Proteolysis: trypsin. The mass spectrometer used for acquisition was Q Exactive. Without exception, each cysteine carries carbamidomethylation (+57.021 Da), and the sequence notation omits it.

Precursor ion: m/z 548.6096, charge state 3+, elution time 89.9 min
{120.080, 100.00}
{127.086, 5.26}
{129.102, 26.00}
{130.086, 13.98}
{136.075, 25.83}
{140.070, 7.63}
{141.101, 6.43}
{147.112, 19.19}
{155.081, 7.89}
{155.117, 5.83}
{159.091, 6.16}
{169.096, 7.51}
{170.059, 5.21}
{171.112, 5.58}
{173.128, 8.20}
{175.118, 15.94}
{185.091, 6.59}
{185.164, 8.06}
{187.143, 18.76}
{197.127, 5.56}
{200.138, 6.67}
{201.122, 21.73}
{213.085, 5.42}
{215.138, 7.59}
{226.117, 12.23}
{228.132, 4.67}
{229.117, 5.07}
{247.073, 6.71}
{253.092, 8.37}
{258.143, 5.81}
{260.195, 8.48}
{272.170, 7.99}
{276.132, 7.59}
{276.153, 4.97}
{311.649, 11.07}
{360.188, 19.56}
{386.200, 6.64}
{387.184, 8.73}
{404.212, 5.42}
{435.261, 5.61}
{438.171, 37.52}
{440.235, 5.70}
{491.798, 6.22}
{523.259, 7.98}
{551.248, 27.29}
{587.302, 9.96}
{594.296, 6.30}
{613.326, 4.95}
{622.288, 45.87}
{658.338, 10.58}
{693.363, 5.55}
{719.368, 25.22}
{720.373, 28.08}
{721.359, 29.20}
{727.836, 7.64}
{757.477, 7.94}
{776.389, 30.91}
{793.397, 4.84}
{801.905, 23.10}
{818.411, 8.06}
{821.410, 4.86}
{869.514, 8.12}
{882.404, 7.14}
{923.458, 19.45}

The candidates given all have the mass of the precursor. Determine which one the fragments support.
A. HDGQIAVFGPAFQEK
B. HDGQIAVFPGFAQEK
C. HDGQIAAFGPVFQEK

Final answer: A, HDGQIAVFGPAFQEK. b and y ions matched in the spectrum: 14 for A, 12 for B and 9 for C.

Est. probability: 0.99
What each peak is: {"120.08": "imm. F", "127.09": "internal GP-CO", "129.10": "y1-H2O+", "130.09": "y1-NH3+", "141.10": "internal PA-CO", "147.11": "y1+", "155.08": "internal GP", "169.10": "internal PA", "171.11": "internal AV", "226.12": "internal GPA", "253.09": "b2+", "258.14": "y2-H2O+", "276.13": "b5++", "276.15": "y2+", "311.65": "b6++", "360.19": "y6++", "386.20": "y3-H2O+", "387.18": "y3-NH3+", "404.21": "y3+", "438.17": "b4+", "523.26": "a5+", "551.25": "b5+", "594.30": "a6+", "622.29": "b6+", "693.36": "a7+", "719.37": "y6+", "721.36": "b7+", "776.39": "y7+", "923.46": "y8+"}